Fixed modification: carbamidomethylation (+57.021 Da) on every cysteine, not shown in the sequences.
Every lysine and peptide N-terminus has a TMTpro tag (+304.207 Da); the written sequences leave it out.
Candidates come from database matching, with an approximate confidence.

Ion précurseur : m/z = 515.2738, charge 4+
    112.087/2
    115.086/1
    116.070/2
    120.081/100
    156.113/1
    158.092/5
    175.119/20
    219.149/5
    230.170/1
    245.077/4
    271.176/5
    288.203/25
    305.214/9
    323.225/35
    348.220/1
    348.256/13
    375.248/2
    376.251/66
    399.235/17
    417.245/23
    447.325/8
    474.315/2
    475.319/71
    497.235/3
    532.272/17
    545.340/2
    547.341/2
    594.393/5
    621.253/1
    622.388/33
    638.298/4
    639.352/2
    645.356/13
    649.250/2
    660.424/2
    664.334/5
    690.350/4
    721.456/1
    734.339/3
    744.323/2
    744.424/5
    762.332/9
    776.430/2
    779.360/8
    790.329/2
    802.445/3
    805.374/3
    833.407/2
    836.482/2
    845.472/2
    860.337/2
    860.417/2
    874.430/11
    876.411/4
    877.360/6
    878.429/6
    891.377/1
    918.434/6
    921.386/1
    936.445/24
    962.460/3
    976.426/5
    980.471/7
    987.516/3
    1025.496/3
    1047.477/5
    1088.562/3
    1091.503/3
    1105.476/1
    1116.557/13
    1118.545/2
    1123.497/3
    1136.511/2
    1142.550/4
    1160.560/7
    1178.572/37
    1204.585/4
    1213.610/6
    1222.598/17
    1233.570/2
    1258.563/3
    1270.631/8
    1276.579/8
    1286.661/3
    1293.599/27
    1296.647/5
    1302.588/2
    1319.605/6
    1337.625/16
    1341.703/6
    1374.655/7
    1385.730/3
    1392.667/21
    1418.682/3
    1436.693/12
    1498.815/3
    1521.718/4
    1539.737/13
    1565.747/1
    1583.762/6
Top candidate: AVFVDLEPTVIDEIR with a calcium ion in place of two protons (+37.947 Da); the site is not settled (prob. 90%)
Protein: Tubulin alpha-4A chain (Tuba4a, Q5XIF6)
Taxon: Rattus norvegicus
Fragment assignments: 112.087 immonium R-NH3 | 120.081 immonium F | 158.092 y1-NH3 | 175.119 y1 | 245.077 int(DE) | 271.176 y2-NH3 | 288.203 y2 | 305.214 intact tag | 348.256 a1 | 376.251 b1 | 399.235 y3-H2O | 417.245 y3 | 447.325 a2 | 475.319 b2 | 532.272 y4 | 594.393 a3 | 622.388 b3 | 645.356 y5 | 721.456 b4 | 744.424 y6 | 833.407 y14-NH3(2+) | 836.482 b5 | 845.472 y7 | 1088.562 a7 | 1091.503 y9-H2O | 1116.557 b7 | 1204.585 y10-H2O | 1213.610 b8 | 1222.598 y10 | 1296.647 b9-H2O | 1319.605 y11-H2O | 1337.625 y11 | 1418.682 y12-H2O | 1436.693 y12 | 1565.747 y13-H2O | 1583.762 y13

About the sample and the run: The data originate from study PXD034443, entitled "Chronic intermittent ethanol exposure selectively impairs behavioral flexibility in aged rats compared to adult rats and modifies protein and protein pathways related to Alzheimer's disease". Derived from Rattus norvegicus. Experimental condition: material: hippocampus; time: aged (70 weeks old at start); tmt mix: ethanol gavage and water gavage rats; fraction: 21. Protease: trypsin. The instrument in this experiment was Q Exactive HF.